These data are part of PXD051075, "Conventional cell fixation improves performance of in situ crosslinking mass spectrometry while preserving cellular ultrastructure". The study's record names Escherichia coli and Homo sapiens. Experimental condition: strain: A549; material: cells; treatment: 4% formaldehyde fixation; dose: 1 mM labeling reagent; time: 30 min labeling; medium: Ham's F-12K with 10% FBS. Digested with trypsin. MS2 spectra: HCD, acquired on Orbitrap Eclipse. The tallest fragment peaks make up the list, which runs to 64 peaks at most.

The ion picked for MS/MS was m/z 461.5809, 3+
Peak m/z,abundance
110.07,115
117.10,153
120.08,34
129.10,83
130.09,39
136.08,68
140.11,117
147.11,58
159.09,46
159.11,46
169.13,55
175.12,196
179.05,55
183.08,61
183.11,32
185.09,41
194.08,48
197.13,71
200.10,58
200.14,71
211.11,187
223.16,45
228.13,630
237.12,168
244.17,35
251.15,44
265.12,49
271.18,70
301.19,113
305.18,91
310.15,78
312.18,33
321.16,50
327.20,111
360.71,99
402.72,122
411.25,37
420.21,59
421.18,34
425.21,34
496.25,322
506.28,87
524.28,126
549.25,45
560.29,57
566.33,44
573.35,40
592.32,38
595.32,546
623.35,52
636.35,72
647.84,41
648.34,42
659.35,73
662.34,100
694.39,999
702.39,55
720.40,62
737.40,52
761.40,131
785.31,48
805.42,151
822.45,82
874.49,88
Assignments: [(147.11, "y1 +K"), (305.18, "y3 +GT"), (420.21, "y4 +D"), (549.25, "y5 +E"), (662.34, "y6 +L"), (761.40, "y7 +V"), (874.49, "y8 +I"), (506.28, "y9^2 +H"), (592.32, "y11^2 +TA"), (200.10, "b2 +AQ"), (129.10, "y1-H2O"), (130.09, "y1-NH3"), (647.84, "y12-NH3^2"), (183.08, "b2-NH3"), (110.07, "Imm-H"), (648.34, "y12-NH3^2 13C")]
Rank 1: AQTAHIVLEDGTK [90%]
Molecular formula: C59H99N17O21 | Calculated monoisotopic mass: 1381.7201 Da | Mass error: +0.5 ppm | Share of listed intensity explained: 16% | Bond coverage: 9 of 12 | Protein: Carbamoyl-phosphate synthase [ammonia], mitochondrial (CPS1, P31327) | Location: 43-55 | Taxon: Homo sapiens | Observed mass: 1381.721 Da
Looks chimeric with: VQVVGTYR, charge 2, m/z 461.26; its peaks: y1 175.12, b2 228.13, b3 327.20, y4 496.25, y5 595.32, y6 694.39, y7 822.45